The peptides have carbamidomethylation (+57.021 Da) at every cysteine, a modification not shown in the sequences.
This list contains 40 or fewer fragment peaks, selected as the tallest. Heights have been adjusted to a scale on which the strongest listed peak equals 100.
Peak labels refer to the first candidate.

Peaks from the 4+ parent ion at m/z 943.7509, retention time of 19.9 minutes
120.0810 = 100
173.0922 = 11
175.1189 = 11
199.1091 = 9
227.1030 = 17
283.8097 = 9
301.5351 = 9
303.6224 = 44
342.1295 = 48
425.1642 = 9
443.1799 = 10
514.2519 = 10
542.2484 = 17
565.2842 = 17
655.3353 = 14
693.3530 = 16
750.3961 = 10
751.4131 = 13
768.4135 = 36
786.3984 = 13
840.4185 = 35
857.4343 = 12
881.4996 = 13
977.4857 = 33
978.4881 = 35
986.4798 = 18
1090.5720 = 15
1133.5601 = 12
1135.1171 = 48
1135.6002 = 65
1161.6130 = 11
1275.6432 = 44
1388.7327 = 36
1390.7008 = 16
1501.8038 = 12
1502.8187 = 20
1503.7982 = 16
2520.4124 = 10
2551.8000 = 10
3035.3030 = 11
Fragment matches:
y1 +R	175.1189
y4 +GFW	565.2842
y5 +Q	693.3530
y6 +F	840.4185
y7 +H	977.4857
y8 +I	1090.5720
y9 +A	1161.6130
y10 +N	1275.6432
y11 +L	1388.7327
y12 +L	1501.8038
y12++	751.4131
y19++	1135.1171
b8	857.4343
b9 +E	986.4798
b10 +F	1133.5601
b13 +LSG	1390.7008
b14 +L	1503.7982
a2	173.0922
int. PE-CO	199.1091
int. PE	227.1030
int. PED	342.1295
int. PEDT	443.1799
int. PEDTV	542.2484
int. PEDTVL	655.3353
immonium F	120.0810
y7 isotope	978.4881
y12 isotope	1502.8187
Leading candidate: EATEGKIQEFLSGLPEDTVLLLLNAIHFQGFWR
Certainty: 90%
Competing matches: n/a
Mods: none; Calculated mass: 3770.9672 Da; Precursor mass error: +1.9 ppm; Backbone bonds with an ion: 15 of 32; Organism: Homo sapiens; Precursor neutral mass: 3770.974 Da

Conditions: Taxonomy: Homo sapiens. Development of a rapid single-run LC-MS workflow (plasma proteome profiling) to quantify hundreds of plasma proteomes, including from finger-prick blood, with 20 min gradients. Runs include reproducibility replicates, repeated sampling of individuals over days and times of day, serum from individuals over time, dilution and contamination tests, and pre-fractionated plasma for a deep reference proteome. Plasma or serum proteins digested (trypsin) in an automatable workflow; some samples depleted and fractionated by basic reversed-phase; single-run 20 min gradient LC-MS/MS on Q Exactive instruments with label-free quantification. Proteins were subjected to digestion with trypsin. Fragmentation technique: HCD.